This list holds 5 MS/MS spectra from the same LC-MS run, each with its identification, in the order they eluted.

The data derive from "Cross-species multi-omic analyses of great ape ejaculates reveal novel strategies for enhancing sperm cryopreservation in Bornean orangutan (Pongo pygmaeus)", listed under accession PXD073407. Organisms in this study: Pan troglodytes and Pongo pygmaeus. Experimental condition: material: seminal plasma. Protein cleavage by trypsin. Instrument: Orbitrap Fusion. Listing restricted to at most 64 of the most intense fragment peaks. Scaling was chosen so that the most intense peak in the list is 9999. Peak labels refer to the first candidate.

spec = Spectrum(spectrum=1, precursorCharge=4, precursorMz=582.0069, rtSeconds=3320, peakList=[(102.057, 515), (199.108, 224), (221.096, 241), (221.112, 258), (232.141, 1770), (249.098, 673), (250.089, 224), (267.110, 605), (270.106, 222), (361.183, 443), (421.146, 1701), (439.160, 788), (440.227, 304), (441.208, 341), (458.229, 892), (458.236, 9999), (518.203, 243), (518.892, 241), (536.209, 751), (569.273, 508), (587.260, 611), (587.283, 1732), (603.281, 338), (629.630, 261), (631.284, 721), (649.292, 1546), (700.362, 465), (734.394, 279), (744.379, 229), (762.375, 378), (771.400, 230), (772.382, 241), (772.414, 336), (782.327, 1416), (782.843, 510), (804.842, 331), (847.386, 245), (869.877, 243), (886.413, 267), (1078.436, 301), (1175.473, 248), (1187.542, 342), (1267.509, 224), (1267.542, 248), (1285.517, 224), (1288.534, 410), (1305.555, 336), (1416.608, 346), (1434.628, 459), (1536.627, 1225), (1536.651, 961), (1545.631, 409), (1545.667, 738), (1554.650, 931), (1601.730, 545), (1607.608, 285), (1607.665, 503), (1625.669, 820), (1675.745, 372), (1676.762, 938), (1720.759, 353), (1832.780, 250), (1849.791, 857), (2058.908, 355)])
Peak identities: 232.141 [y2+ +GR], 361.183 [y3+ +E], 458.236 [y4+ +P], 587.283 [y5+ +E], 700.362 [y6+ +L], 771.400 [y7+ +A], 886.413 [y8+ +D], 1434.628 [y13+], 782.327 [y14++ +E], 1676.762 [y15+ +I], 2058.908 [y19+], 267.110 [b2+ +EH], 439.160 [b4+ +GD], 536.209 [b5+ +P], 649.292 [b6+ +L], 762.375 [b7+ +I], 1285.517 [b11+], 1554.650 [b14+ +PGD], 1625.669 [b15+ +A], 869.877 [b16++ +L], 440.227 [y4-H2O+], 441.208 [y4-NH3+], 221.112 [y4-NH3++], 569.273 [y5-H2O+], 1416.608 [y13-H2O+], 1545.667 [y14-H2O+], 249.098 [b2-H2O+], 421.146 [b4-H2O+], 518.203 [b5-H2O+], 631.284 [b6-H2O+], 744.379 [b7-H2O+], 1267.542 [b11-H2O+], 1536.627 [b14-H2O+], 1607.665 [b15-H2O+], 804.842 [b15-NH3++], 1720.759 [b16-H2O+], 1849.791 [b17-H2O+], 102.057 [a1+], 270.106 [internal GDP]
Rank 1: EHGDPLIEELNPGDALEPEGR with a calcium ion in place of two protons (+37.947 Da); the site is not settled
Estimated probability: 90%

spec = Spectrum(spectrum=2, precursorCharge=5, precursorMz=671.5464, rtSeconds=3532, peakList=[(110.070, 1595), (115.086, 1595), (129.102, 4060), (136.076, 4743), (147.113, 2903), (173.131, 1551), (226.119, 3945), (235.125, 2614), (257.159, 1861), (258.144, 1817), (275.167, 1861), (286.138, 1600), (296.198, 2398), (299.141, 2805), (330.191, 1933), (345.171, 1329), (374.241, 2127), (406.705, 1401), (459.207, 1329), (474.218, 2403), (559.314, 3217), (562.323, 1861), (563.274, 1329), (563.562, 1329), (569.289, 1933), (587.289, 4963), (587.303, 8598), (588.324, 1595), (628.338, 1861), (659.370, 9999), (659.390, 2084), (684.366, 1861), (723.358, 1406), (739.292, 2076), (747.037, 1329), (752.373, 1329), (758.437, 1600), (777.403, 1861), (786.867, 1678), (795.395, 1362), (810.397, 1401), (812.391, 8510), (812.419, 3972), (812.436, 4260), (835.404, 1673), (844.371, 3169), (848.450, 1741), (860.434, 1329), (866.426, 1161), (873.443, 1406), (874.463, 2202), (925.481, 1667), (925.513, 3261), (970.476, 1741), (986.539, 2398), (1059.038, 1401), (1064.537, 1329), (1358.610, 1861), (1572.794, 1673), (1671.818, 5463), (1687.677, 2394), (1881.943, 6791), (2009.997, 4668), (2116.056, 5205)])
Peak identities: 147.113 [y1+ +K], 275.167 [y2+ +Q], 374.241 [y3+ +V], 562.323 [y5+ +ST], 659.370 [y6+ +P], 330.191 [y6++], 758.437 [y7+ +V], 986.539 [y9+ +LD], 1881.943 [y17+], 2116.056 [y19+ +PH], 777.403 [y21+++ +TL], 345.171 [b3+ +KTD], 474.218 [b4+ +E], 587.303 [b5+ +L], 684.366 [b6+ +P], 812.419 [b7+ +Q], 406.705 [b7++], 925.513 [b8+ +L], 752.373 [b20+++], 129.102 [y1-H2O+], 257.159 [y2-H2O+], 258.144 [y2-NH3+], 569.289 [b5-H2O+], 795.395 [b7-NH3+], 559.314 [a5+], 226.119 [internal PQ], 286.138 [internal PST], 459.207 [internal TDEL], 110.070 [immonium H]
Rank 1: KTDELPQLVTLPHPNLHGPEILDVPSTVQK plus a calcium ion in place of two protons (+37.947 Da), site not determined
Estimated probability: 90%

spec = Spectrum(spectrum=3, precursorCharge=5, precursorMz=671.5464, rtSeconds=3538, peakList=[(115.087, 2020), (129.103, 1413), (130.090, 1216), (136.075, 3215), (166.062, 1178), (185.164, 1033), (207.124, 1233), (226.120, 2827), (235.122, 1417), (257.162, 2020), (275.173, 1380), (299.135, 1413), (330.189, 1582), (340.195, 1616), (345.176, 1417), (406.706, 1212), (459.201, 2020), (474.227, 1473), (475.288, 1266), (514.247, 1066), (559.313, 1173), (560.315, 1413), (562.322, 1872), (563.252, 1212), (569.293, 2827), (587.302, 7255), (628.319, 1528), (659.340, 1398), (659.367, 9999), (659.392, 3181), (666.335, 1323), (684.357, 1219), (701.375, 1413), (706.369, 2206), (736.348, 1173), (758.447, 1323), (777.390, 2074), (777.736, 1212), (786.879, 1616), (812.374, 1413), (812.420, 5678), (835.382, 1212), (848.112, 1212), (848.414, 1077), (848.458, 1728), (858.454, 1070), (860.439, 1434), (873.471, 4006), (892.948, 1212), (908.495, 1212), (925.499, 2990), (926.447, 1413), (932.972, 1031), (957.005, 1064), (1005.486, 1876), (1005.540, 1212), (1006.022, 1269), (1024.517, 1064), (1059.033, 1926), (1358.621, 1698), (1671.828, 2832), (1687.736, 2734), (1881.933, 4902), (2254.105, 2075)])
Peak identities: 275.173 [y2+ +QK], 475.288 [y4+ +TV], 562.322 [y5+ +S], 659.367 [y6+ +P], 330.189 [y6++], 758.447 [y7+ +V], 1024.517 [y9+ +LD(+37.95)], 569.293 [y10++ +I], 892.948 [y16++], 1881.933 [y17+ +P], 777.390 [y21+++], 848.112 [y23+++ +LV], 345.176 [b3+ +KTD], 474.227 [b4+ +E], 587.302 [b5+ +L], 684.357 [b6+ +P], 812.420 [b7+ +Q], 406.706 [b7++], 925.499 [b8+ +L], 129.103 [y1-H2O+], 257.162 [y2-H2O+], 932.972 [y17-NH3++], 666.335 [b6-H2O+], 559.313 [a5+], 226.120 [internal PQ]
Rank 1: KTDELPQLVTLPHPNLHGPEILDVPSTVQK, carrying a calcium ion in place of two protons (+37.947 Da) at an undetermined site
Estimated probability: 90%

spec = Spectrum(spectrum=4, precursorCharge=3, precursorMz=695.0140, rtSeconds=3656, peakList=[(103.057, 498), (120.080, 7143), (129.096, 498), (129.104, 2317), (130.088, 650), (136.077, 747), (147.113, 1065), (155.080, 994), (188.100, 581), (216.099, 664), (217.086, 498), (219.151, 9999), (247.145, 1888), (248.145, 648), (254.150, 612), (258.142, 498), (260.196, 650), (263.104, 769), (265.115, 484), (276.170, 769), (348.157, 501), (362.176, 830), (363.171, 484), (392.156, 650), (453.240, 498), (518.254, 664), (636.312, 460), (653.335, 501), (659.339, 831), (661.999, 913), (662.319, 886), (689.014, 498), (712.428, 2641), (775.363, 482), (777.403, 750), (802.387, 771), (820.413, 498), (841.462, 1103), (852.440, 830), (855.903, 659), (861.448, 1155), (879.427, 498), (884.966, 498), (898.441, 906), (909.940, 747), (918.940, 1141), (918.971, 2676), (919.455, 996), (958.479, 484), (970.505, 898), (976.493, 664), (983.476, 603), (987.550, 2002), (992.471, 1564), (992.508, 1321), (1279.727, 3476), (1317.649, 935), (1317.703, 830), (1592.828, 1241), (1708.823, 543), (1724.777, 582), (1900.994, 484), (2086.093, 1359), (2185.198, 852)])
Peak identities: 147.113 [y1+ +K], 260.196 [y2+ +I], 712.428 [y6+], 879.427 [y7+ +E(+37.95)], 1317.649 [y11+], 659.339 [y11++], 1592.828 [y13+ +FK], 861.448 [y14++ +E], 918.971 [y15++ +D], 992.508 [y16++ +F], 661.999 [y16+++], 247.145 [b2+ +VF], 362.176 [b3+ +D], 855.903 [b14++], 129.104 [y1-H2O+], 130.088 [y1-NH3+], 852.440 [y14-H2O++], 909.940 [y15-H2O++], 983.476 [y16-H2O++], 219.151 [a2+], 689.014 [p-H2O+++], 263.104 [internal FD], 276.170 [internal FK], 120.080 [immonium F]
Rank 1: VFDEFKPLVEEPQNLIK plus a calcium ion in place of two protons (+37.947 Da), site not determined
Estimated probability: 90%

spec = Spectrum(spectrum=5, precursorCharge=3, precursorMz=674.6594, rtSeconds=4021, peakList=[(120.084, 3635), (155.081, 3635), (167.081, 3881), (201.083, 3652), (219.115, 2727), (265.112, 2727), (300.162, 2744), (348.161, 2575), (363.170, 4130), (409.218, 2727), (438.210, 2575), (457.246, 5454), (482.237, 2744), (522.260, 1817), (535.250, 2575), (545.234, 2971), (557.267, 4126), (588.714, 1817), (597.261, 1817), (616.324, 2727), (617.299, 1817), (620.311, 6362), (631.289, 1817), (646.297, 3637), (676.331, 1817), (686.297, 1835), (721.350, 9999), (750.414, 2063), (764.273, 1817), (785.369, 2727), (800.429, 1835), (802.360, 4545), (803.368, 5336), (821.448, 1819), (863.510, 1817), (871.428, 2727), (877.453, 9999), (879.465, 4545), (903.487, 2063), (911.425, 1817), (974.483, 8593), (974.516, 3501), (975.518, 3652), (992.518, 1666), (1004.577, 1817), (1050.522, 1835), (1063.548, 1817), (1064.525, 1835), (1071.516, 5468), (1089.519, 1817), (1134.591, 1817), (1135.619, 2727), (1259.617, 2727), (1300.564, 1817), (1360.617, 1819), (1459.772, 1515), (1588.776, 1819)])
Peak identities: 457.246 [y3+ +YFK], 620.311 [y4+ +Y], 721.350 [y5+ +T], 877.453 [y7+ +GV], 974.483 [y8+ +P], 1089.519 [y9+ +S(+27.99)], 1259.617 [y11+ +GL], 1459.772 [y13+ +VT], 1588.776 [y14+ +E], 363.170 [b3+ +NTF], 1071.516 [y9-H2O+], 545.234 [b5-H2O+], 802.360 [b8-H2O+], 803.368 [b8-NH3+], 155.081 [internal PG], 120.084 [immonium F]
Rank 1: NTFAEVTGLS(+27.99)PGVTYYFK
Estimated probability: 90%